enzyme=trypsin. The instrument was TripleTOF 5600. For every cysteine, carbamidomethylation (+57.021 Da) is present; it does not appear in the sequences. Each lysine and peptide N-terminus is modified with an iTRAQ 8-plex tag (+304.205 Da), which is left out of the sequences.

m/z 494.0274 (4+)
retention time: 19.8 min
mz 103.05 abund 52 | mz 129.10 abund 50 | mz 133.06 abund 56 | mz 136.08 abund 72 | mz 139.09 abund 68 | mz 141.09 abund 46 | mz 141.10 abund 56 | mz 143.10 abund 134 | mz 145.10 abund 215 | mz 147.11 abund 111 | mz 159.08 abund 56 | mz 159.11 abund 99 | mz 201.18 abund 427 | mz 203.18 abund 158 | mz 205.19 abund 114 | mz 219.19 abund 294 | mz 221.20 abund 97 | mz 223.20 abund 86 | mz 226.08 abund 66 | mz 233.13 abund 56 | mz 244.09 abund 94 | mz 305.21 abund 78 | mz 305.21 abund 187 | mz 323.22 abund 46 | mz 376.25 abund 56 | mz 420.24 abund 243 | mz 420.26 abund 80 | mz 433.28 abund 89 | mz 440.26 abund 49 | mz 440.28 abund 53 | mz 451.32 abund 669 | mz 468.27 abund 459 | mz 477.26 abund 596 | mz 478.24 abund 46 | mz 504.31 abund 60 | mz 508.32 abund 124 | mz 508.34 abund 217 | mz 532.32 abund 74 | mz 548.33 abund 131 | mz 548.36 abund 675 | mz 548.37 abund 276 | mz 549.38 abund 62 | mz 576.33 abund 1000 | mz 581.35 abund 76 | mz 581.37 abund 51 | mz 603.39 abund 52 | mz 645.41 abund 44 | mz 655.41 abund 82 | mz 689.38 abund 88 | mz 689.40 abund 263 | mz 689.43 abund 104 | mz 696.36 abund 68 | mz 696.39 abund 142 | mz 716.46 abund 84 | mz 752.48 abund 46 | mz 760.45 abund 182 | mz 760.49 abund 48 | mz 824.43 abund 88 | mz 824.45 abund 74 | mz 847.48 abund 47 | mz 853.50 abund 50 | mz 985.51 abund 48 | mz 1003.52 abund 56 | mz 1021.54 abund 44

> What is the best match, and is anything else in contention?
- N(+0.98)GVIASSSVTGFPK - secure

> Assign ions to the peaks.
- y1, 451.32
- y2, 548.37
- y5, 853.50
- b1, 420.24
- b2, 477.26
- b3, 576.33
- b4, 689.40
- b5, 760.45
- b6, 847.48
- b8, 1021.54
- y6-NH3^2+, 468.27
- b8-H2O, 1003.52
- a3, 548.33
- internal-AS, 159.08
- whole tag, 305.21

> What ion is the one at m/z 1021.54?
For m/z 1021.54, the assignment is b8: the first 8 residues (NGVIASSS), charge 1+.